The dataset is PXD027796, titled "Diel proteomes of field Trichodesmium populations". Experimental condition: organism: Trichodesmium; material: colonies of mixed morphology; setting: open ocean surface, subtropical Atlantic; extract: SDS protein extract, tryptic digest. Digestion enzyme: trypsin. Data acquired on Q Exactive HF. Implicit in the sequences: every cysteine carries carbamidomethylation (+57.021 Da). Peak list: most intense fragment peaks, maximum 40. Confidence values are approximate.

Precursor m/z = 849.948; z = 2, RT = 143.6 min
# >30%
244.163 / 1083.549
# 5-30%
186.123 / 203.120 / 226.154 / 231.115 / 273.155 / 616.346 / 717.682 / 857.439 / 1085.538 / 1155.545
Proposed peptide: MVSGKLPEGWADALPK, 90%
PTMs: none | Elemental formula: C77H123N19O22S | Theoretical neutral mass: 1697.8811 Da | Matched intensity: 90% | Bonds covered: 5 of 15 | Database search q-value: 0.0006 | Order taken from the database: M1-V2, S3-L6, P7-E8, G9-W10, A11-L14, P15-K16
Ions assigned: {"y2 +PK": 244.163, "y8": 857.439, "y10 +PE": 1083.549, "b2 +MV": 231.115, "b6": 616.346, "b10": 1085.538, "y2-H2O": 226.154, "a2": 203.120, "internal-GK": 186.123, "internal-SGK": 273.155}